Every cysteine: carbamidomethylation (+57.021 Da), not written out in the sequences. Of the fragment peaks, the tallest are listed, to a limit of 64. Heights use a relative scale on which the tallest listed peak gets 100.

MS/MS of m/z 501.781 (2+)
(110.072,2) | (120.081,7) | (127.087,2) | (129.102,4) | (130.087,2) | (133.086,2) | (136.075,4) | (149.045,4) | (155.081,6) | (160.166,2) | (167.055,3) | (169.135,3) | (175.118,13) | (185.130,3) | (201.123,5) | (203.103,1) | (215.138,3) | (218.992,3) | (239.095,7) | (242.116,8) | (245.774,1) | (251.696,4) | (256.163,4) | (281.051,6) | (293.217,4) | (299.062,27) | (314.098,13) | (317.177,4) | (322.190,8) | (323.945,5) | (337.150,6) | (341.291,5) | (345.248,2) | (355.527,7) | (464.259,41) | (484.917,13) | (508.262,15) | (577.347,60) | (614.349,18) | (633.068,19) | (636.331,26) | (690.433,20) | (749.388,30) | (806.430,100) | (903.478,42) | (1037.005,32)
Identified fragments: {"120.08": "immonium F", "169.14": "a2", "175.12": "y1", "322.19": "y2", "508.26": "y3", "636.33": "y4", "806.43": "y6", "903.48": "y7"}
Suggested sequence: VPGLQWFR
Probability correct: 99%
Could also be: nothing close
Formula: C49H71N13O10
Calculated monoisotopic mass: 1001.5447 Da
Backbone bonds with an ion: 6 of 7
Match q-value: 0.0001
Protein match: Uncharacterized protein (CHLRE_16g682650v5, A0A2K3CUY6)
Measured neutral mass: 1001.547 Da
Order taken from the database: G3-L4

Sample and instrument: Source species: Chlamydomonas reinhardtii. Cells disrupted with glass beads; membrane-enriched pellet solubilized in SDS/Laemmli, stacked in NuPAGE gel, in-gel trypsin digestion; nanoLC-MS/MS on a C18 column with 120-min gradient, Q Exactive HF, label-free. Sample conditions: material: cells, membrane-enriched pellet; treatment: control (UV-B blocked); time: 16 h; medium: High Salt Medium. The protein sample was treated with trypsin for digestion. These spectra were measured on Q Exactive HF.